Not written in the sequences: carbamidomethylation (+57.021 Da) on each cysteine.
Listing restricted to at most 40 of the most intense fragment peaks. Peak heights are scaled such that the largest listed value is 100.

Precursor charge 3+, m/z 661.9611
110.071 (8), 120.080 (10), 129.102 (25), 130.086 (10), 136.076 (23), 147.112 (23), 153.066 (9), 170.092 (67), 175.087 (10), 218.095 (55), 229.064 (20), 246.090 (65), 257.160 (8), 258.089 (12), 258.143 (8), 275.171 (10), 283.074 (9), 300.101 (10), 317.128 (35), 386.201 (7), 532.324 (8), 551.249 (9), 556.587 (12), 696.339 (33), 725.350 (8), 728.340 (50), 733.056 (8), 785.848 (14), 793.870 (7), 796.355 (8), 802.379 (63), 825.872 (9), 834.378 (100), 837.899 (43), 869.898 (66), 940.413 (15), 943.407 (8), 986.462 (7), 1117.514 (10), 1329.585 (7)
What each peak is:
* 120.080 = imm(F)
* 129.102 = y_1-H2O
* 130.086 = y_1-NH3
* 147.112 = y_1
* 218.095 = a_2
* 229.064 = b_2-NH3
* 246.090 = b_2
* 257.160 = y_2-H2O
* 258.143 = y_2-NH3
* 275.171 = y_2
* 300.101 = b_3-NH3
* 317.128 = b_3
* 386.201 = y_3-H2O
* 551.249 = y_4
* 556.587 = y_13^3+
* 696.339 = y_11-CH4SO^2+
* 728.340 = y_11^2+
* 785.848 = y_12^2+
* 802.379 = y_13-CH4SO^2+
* 825.872 = y_13-NH3^2+
* 834.378 = y_13^2+
* 837.899 = y_14-CH4SO^2+
* 869.898 = y_14^2+
* 943.407 = y_7
Match: NMAPDLRQDFNMM(+15.99)EQK
How sure: 0.80
Runners-up: NMAPDLRQDFNM(+15.99)MEQK (prob. 0.15)
Positional isomers that this scan does not fully resolve.
Observed mass: 1982.861 Da

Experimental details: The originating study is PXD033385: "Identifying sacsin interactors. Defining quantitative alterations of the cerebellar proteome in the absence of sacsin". The study covers Homo sapiens and Mus musculus. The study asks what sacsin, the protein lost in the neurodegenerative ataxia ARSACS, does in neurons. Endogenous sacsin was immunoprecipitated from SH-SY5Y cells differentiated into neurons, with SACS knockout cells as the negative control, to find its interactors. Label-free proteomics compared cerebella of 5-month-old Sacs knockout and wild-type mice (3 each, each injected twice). Conditions of this sample: strain: C57BL/6; material: cerebellum; genotype: Sacs knockout; extract: whole tissue lysate (8 M urea); method: Orbitrap Exploris 480. Proteolytic enzyme: trypsin. Peptide fragmentation: HCD.